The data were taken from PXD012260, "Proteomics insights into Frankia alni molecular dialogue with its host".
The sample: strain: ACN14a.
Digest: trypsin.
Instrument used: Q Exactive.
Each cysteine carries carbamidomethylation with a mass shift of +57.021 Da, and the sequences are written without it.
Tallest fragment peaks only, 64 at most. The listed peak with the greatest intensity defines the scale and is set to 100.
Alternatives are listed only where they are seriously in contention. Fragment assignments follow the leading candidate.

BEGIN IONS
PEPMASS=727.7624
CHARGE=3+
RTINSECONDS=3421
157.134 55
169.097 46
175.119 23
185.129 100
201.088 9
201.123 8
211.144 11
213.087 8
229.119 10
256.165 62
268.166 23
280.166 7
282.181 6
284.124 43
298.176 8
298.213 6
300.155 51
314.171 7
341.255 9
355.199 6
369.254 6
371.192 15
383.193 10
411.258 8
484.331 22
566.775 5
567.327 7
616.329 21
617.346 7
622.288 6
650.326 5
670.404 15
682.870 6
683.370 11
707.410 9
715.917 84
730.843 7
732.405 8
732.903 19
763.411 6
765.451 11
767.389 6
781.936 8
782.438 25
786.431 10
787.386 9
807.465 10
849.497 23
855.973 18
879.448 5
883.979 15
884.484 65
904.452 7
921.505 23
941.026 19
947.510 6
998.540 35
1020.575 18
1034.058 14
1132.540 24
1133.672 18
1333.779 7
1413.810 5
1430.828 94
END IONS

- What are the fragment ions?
  175.119 = y1+ +R, 670.404 = y5+, 807.465 = y6+ +H, 921.505 = y7+ +N, 1020.575 = y8+ +V, 567.327 = y9++ +L, 1333.779 = y11+ +TV, 1430.828 = y12+ +P, 715.917 = y12++, 765.451 = y13++ +V, 849.497 = y15++ +PA, 185.129 = b2+ +LA, 256.165 = b3+ +A, 369.254 = b4+ +L, 1413.810 = y12-NH3+, 707.410 = y12-NH3++, 157.134 = a2+, 341.255 = a4+, 169.097 = internal-PA, 201.123 = internal-TV, 211.144 = internal-PL, 213.087 = internal-DP, 229.119 = internal-LD, 268.166 = internal-PAV, 280.166 = internal-VPT-H2O, 284.124 = internal-DPA, 298.176 = internal-VPT, 300.155 = internal-ALD, 371.192 = internal-AALD, 383.193 = internal-DPAV, 411.258 = internal-PTVL

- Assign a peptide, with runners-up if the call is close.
  LAALDPAVPTVLVNHWPLVR - strong

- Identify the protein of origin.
  Metallo-phosphos-hydrolase (FRAAL2313, Q0RNC7), residues 184 to 203.

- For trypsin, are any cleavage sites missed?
  None.